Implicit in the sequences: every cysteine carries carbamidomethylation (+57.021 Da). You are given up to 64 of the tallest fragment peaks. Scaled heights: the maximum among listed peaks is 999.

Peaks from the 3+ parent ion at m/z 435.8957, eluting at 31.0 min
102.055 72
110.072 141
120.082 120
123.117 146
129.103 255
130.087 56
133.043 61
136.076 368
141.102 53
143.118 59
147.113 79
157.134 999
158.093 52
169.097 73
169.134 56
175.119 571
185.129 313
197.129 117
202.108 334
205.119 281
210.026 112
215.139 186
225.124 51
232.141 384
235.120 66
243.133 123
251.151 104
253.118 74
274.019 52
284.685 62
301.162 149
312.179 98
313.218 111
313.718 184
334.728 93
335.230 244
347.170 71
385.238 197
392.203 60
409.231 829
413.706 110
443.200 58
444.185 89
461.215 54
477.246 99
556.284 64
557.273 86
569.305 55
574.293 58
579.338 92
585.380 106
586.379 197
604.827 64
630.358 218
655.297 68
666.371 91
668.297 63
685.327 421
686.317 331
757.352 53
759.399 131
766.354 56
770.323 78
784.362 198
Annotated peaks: y1 +R 175.119, y2 +H 312.179, y3 +P 409.231, y3²⁺ 205.119, y5 +GI 579.338, y6 +S 666.371, b5 477.246, b8 +YSG 784.362, y1-NH3 158.093, y3-NH3 392.203, b2-NH3 169.097, b8-H2O 766.354, b11-H2O²⁺ 557.273, imm(H) 110.072, imm(F) 120.082, imm(Y) 136.076
Sequences that fit:
- KGGFSYSGIPHR - very high, 99%
Formula: C59H88N18O16
Intensity explained: 31%
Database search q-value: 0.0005
Protein: Cyclic nucleotide-binding protein (Esi_0075_0018, D7G6H5)
Protein positions: 82-93
Taxon: Ectocarpus siliculosus
Measured neutral mass: 1304.665 Da
Order not shown by the fragments: K1-S5

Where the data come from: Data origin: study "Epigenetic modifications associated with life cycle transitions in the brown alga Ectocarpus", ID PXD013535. Source species: Ectocarpus siliculosus. The sample: strain: Ec32; material: histones from isolated nuclei; extract: acid-extracted histones, SDS-PAGE gel band, protease digest. The proteins had been digested by trypsin. Acquired on Q Exactive HF-X with HCD.